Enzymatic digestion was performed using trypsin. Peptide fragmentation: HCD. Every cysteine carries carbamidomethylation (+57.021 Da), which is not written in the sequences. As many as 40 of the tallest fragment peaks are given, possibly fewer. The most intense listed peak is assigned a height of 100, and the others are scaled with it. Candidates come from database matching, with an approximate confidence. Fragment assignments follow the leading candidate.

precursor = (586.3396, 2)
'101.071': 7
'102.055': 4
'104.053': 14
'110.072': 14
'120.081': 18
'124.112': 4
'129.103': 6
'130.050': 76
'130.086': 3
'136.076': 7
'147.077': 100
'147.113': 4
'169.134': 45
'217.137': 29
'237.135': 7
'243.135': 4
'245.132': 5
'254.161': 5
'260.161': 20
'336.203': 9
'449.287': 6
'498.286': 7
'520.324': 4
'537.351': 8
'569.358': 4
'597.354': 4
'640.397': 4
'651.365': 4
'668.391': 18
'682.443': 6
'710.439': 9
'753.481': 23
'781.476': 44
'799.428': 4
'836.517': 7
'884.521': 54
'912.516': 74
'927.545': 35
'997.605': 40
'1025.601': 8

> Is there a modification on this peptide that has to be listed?
Nope.

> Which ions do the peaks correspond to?
147.077 (y1), 260.161 (y2), 927.545 (y8), 245.132 (b2), 498.286 (b4), 597.354 (b5), 710.439 (b6), 781.476 (b7), 912.516 (b8), 1025.601 (b9), 130.050 (y1-NH3), 243.135 (y2-NH3), 217.137 (a2), 569.358 (a5), 682.443 (a6), 753.481 (a7), 884.521 (a8), 997.605 (a9), 254.161 (int PR), 537.351 (int PRVLA), 668.391 (int PRVLAM), 101.071 (imm. Q), 104.053 (imm. M)

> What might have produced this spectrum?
{"LMPRVLAMIQ": "confident"}

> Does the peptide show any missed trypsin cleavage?
1 (after R4).

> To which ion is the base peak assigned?
m/z 147.077 = y1; the last residue (Q), charge 1+.

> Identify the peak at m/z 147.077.
m/z 147.077 = y1; the last residue (Q), charge 1+.